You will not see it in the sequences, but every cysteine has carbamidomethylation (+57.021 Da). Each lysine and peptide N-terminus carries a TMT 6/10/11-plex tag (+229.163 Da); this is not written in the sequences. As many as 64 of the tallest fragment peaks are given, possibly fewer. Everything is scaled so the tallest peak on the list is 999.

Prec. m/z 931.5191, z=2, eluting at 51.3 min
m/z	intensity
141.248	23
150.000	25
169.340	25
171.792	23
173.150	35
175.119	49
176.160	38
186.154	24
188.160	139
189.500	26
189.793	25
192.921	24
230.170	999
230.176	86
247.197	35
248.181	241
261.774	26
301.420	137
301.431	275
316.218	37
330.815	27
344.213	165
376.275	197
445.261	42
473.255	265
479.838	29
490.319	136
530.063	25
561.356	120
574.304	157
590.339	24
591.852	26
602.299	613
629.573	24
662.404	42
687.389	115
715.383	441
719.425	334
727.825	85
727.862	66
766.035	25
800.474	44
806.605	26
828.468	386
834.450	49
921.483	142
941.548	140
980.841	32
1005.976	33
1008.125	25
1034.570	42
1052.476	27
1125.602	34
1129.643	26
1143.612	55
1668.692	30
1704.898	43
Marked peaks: y1 = 376.275, y2 = 490.319, y3 = 561.356, y4 = 662.404, y5 = 719.425, y6 = 834.450, y7 = 921.483, y8 = 1034.570, b1 = 344.213, b2 = 473.255, b3 = 602.299, b4 = 715.383, b5 = 828.468, b6 = 941.548, b8 = 1143.612, y9-H2O = 1129.643, b8-H2O = 1125.602, a1 = 316.218, a2 = 445.261, a3 = 574.304, a4 = 687.389, a5 = 800.474, whole tag = 230.170
Peptide call: NEELLLSN[+0.9840]GTANK (confidence 99%)
Formula: C74[13C]8H138N18[15N]2O28; Calculated mass: 1861.0199 Da; Share of listed intensity explained: 72%; Bond coverage: 12 of 12; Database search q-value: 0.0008; Protein match: CUGBP Elav-like family member 2 (Celf2, Q9Z0H4); Location: 12-24; Neutral mass: 1861.024 Da

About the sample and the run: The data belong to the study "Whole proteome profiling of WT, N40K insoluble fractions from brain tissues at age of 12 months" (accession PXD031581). Origin (species): Mus musculus. Experimental condition: run type: fraction series; material: hippocampus; time: 12 months of age; extract: RIPA-insoluble fraction (8 M urea, 2% SDS); tmt mix: wild type and N40K transgenic; fraction: 32. Proteins were subjected to digestion with trypsin. The peptide ions were fragmented by HCD; the mass spectrometer was Q Exactive HF.